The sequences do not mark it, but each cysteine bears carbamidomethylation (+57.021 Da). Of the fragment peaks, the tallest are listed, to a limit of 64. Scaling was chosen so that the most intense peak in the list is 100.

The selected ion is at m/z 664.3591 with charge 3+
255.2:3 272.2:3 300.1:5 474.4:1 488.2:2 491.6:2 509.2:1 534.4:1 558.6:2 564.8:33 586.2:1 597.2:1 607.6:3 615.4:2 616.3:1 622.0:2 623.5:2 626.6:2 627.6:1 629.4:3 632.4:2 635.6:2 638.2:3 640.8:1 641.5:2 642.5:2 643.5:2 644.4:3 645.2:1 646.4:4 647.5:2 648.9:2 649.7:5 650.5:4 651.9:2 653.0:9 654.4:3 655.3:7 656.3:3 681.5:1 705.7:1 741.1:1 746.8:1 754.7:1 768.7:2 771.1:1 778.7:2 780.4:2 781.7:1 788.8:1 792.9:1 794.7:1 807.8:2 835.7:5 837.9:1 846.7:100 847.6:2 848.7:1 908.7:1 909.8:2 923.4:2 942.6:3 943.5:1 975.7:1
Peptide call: unidentified
Precursor neutral mass: 1990.055 Da

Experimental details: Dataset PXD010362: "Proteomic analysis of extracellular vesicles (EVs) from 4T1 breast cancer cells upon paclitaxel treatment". The specimen is from Mus musculus. Mass spectrometer: LTQ Orbitrap Elite. Fragment m/z values are accurate only to about 0.5.